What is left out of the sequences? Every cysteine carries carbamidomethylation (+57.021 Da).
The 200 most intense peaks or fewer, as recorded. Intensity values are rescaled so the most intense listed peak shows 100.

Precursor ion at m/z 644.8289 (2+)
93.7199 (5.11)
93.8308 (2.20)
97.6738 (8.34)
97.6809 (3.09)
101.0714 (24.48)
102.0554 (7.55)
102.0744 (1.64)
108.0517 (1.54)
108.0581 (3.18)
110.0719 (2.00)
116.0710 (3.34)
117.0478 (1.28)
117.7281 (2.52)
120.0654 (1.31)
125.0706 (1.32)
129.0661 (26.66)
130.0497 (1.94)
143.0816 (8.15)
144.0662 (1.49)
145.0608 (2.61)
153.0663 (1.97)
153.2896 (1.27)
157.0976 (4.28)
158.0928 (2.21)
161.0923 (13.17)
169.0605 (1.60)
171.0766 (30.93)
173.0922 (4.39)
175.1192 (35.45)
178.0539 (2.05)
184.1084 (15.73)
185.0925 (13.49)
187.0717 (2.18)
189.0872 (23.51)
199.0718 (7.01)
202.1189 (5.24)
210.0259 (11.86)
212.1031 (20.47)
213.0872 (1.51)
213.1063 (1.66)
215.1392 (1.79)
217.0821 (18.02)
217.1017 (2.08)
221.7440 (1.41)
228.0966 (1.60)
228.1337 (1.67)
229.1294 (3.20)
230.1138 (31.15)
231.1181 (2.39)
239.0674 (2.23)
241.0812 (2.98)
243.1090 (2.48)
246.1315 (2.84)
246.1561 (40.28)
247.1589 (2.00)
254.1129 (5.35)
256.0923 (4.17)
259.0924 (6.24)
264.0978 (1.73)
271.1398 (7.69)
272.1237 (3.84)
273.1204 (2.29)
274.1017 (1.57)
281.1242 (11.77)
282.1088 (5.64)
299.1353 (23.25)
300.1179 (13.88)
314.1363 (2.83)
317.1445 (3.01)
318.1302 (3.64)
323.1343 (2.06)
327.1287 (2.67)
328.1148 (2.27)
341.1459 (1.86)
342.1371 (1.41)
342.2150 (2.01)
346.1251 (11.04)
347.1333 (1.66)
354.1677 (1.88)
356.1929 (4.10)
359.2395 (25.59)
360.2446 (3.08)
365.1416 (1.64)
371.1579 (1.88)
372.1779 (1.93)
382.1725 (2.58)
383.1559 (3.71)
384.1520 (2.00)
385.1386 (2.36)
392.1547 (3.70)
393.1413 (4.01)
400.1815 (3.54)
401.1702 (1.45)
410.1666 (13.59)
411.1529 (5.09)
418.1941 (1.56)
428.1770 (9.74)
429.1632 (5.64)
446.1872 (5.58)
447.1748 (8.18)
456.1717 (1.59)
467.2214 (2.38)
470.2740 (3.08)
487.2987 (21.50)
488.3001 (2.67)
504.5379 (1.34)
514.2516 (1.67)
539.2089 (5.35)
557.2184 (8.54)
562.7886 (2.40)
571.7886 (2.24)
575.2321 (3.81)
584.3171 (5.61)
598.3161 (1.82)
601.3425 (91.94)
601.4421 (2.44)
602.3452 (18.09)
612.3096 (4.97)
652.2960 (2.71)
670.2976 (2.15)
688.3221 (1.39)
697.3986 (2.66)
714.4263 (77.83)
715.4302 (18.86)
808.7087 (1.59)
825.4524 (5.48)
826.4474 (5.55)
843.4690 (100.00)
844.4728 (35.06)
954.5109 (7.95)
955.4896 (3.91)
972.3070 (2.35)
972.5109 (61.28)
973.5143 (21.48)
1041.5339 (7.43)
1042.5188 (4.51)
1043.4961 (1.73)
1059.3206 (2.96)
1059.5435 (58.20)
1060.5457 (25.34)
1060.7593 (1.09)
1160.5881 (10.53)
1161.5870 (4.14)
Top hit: GATSEEINQLAR
ID confidence: 99%
PTMs: none | Monoisotopic mass: 1287.6419 Da | Error: +1.0 ppm | Explained intensity: 79% | Bond coverage: 10 of 11 | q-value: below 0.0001 | From protein: Trichohyalin (LtaPh_2210000, A0A640KG94) | Position in protein: 316-327 | Species: Leishmania tarentolae | Order not shown by the fragments: G1-A2
Ions assigned: y1 (175.1192), y2 (246.1561), y3 (359.2395), y4 (487.2987), y5 (601.3425), y6 (714.4263), y7 (843.4690), y8 (972.5109), y9 (1059.5435), y10 (1160.5881), b2 (129.0661), b3 (230.1138), b4 (317.1445), b5 (446.1872), b6 (575.2321), b7 (688.3221), b10 (1043.4961), y1-17 (158.0928), y2-17 (229.1294), y3-17 (342.2150), y4-17 (470.2740), y5-17 (584.3171), y6-17 (697.3986), y7-18 (825.4524), y7-17 (826.4474), y8-17 (955.4896), y9-18 (1041.5339), y9-17 (1042.5188), y10-18^2+ (571.7886), b3-18 (212.1031), b4-18 (299.1353), b5-18 (428.1770), b6-18 (557.2184), a2 (101.0714), a3 (202.1189), a5 (418.1941), internal TS-28 (161.0923), internal TS-18 (171.0766), internal AT (173.0922), internal TS (189.0872), internal SE-18 (199.0718), internal SE (217.0821), internal IN (228.1337), internal EE-18 (241.0812), internal NQ (243.1090), internal EE (259.0924), internal TSE-18 (300.1179), internal TSE (318.1302), internal SEE-18 (328.1148), internal SEE (346.1251), internal EEI-18 (354.1677), internal INQ (356.1929), internal EEI (372.1779), internal TSEE (447.1748), imm(E) (102.0554), a2 M+1 (102.0744), b3-18 M+1 (213.1063), b3 M+1 (231.1181), y2 M+1 (247.1589), y3 M+1 (360.2446), y4 M+1 (488.3001), y5 M+1 (602.3452), y6 M+1 (715.4302), y7 M+1 (844.4728), y8 M+1 (973.5143), y9 M+1 (1060.5457), y10 M+1 (1161.5870)

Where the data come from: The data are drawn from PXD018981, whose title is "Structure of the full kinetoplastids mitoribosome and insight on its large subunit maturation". Organisms in this study: Leishmania tarentolae and Trypanosoma cruzi cruzi. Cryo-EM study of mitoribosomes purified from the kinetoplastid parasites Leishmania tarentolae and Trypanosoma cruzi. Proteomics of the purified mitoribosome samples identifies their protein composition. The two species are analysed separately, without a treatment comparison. Digestion was done with trypsin. MS2 spectra: HCD, acquired on Q Exactive.